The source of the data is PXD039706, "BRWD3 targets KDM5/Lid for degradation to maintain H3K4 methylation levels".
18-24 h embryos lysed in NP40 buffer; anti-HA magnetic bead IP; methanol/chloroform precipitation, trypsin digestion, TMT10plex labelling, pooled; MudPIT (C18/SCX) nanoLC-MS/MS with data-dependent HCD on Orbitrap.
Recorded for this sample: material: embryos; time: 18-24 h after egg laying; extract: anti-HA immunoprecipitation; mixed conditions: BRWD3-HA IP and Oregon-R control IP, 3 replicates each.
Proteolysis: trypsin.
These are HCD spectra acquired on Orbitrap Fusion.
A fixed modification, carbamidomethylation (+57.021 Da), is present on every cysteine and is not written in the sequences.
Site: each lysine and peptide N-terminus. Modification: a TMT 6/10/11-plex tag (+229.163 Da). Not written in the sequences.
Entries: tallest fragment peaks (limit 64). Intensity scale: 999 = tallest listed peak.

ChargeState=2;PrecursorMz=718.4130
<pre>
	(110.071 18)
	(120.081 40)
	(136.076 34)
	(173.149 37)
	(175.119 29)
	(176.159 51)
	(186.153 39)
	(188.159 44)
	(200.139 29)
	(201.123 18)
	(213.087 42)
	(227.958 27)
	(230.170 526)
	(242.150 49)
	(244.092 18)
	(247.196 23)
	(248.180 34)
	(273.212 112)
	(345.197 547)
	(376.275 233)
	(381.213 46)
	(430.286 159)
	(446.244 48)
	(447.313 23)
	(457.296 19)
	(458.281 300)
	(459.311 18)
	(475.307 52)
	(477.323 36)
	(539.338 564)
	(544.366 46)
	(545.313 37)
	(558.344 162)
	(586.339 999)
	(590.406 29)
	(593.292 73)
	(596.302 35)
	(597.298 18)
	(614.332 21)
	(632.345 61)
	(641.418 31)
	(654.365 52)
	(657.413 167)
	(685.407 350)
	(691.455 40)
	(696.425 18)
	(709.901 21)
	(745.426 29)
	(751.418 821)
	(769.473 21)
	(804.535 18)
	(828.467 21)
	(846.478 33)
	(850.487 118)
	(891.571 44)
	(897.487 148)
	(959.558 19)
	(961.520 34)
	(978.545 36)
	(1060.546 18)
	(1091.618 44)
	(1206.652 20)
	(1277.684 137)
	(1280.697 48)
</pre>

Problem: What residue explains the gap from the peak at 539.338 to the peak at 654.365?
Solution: Gap of 115.027 observed, consistent with residue mass 115.027 for aspartate (D).

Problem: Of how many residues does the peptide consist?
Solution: 8 residues in total.

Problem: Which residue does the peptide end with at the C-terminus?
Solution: Lysine [K].

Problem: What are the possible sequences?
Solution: {"DIQVPDYK": 0.99}

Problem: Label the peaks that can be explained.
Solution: 136.076 (imm(Y)); 213.087 (internal PD); 230.170 (whole tag); 242.150 (internal IQ); 345.197 (b1); 376.275 (y1); 430.286 (a2); 458.281 (b2); 539.338 (y2); 558.344 (a3); 586.339 (b3); 654.365 (y3); 657.413 (a4); 685.407 (b4); 709.901 (p-NH3^2); 751.418 (y4); 850.487 (y5); 897.487 (b6); 961.520 (y6-NH3); 978.545 (y6); 1060.546 (b7)

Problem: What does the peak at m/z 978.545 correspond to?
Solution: The signal at m/z 978.545 corresponds to y6, namely the last 6 residues (QVPDYK), charge 1+.

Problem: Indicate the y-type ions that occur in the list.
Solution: y1, y2, y3, y4, y5 and y6.